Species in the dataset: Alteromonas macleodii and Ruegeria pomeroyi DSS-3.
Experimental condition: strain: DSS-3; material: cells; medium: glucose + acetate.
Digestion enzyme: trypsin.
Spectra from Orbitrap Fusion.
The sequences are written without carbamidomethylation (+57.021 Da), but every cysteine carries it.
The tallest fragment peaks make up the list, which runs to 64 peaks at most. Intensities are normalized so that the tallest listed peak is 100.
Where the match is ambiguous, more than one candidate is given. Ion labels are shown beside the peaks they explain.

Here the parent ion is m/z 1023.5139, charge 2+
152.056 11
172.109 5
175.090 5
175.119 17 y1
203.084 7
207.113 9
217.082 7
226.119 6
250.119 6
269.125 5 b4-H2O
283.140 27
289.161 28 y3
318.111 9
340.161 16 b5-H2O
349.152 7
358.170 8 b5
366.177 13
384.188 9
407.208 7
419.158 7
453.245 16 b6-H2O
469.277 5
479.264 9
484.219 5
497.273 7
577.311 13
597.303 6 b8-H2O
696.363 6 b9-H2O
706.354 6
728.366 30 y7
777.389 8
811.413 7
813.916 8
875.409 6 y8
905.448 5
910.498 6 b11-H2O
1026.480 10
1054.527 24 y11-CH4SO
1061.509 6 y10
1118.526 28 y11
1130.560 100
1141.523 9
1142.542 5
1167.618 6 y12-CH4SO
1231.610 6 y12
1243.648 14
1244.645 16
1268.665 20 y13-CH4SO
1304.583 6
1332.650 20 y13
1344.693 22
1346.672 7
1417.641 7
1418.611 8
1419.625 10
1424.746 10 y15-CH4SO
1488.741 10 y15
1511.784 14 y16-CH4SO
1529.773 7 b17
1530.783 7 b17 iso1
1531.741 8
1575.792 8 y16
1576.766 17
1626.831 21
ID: TAGGALSGVTIGSVM[+15.9949]PNLDGGR [secure, 99%]
Formula: C84H144N26O31S | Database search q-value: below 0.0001 | Protein: Porin domain-containing protein (SPO2290, Q5LR41) | Position in protein: 168-189 | Neutral mass: 2045.013 Da | Residues whose order the peaks leave open: T1-A5, G8-V9, S13-V14, P16-N17, L18-D19
Probable second peptide in the scan: MADTPGQTLPQQAEGLMTR, 2+, precursor 1022.99. Ions: b2 203.08, b3 318.11, y3 407.21, b4 419.16, y5 577.31, y6 706.35, y7 777.39, y8 905.45, y10 1130.56, y11 1243.65, y12 1344.69, y15 1626.83